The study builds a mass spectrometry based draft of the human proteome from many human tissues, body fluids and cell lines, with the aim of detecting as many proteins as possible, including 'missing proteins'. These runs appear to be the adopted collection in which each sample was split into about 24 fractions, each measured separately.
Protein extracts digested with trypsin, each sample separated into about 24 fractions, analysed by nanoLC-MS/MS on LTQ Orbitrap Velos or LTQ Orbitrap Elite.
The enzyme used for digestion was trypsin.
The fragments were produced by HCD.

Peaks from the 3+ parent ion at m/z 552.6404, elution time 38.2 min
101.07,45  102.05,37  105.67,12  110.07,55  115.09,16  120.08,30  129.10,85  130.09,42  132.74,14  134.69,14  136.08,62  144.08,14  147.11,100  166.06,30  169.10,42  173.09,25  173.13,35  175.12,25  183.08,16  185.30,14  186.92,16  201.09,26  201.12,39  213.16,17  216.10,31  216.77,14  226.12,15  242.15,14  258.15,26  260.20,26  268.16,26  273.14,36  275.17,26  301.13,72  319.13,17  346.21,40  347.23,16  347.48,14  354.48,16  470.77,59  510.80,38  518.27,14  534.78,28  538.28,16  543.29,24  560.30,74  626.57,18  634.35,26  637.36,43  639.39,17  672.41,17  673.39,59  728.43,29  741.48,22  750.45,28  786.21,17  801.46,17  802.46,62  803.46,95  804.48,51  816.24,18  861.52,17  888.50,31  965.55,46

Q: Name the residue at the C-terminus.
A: K, that is, lysine.

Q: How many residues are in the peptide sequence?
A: Its length is 15 residues.

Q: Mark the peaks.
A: 147.11 is y(1), 275.17 is y(2), 346.21 is y(3), 560.30 is y(5), 673.39 is y(6), 801.46 is y(7), 728.43 is y(13)(2+), 201.09 is b(2), 129.10 is y(1)-H2O, 130.09 is y(1)-NH3, 258.15 is y(2)-NH3, 543.29 is y(5)-NH3, 183.08 is b(2)-H2O, 538.28 is b(5)-H2O, 102.05 is a(1), 173.09 is a(2), 101.07 is Q immonium

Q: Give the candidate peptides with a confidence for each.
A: EAAQRVLSQIDVAQK
Reliability: confident, 99%
Alternatives: none